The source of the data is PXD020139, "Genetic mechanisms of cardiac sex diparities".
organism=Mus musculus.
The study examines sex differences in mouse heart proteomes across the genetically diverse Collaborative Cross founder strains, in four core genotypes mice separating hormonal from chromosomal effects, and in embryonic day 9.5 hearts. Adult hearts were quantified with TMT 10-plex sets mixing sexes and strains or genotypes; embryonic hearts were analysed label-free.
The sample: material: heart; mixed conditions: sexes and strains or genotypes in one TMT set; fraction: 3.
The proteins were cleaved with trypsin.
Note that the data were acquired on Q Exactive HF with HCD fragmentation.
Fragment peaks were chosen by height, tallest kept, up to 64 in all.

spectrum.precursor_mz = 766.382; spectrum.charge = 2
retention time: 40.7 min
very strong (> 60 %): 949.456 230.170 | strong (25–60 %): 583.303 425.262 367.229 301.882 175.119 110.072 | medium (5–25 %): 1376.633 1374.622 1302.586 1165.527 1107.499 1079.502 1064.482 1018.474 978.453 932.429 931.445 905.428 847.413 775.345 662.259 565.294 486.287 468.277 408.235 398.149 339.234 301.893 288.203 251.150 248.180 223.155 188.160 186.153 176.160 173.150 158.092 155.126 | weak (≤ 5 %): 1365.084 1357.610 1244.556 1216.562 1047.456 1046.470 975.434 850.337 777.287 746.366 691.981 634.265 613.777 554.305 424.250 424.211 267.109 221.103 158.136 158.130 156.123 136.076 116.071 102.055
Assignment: [+229.1629]-HTN[+0.9840]YTMEHIR 50%; alternatively [+229.1629]-HTN[+0.9840]YTMEHLR 50%
I/L variants: identical fragment masses.
Marked peaks (first sequence):
102.055,E immonium
110.072,H immonium
136.076,Y immonium
158.092,y1-NH3
175.119,y1
223.155,int(HI-CO)
230.170,tag ion
251.150,int(HI)
267.109,int(EH)
288.203,y2
339.234,a1
367.229,b1
398.149,int(MEH)
408.235,y3-NH3
424.211,b5++
425.262,y3
468.277,b2
554.305,y4
565.294,b3-H2O
583.303,b3
613.777,b8-H2O++
746.366,b4
847.413,b5
931.445,y7-H2O
932.429,y7-NH3
949.456,y7
978.453,b6
1046.470,y8-H2O
1047.456,y8-NH3
1064.482,y8
1079.502,a7
1107.499,b7
1165.527,y9
1216.562,a8
1244.556,b8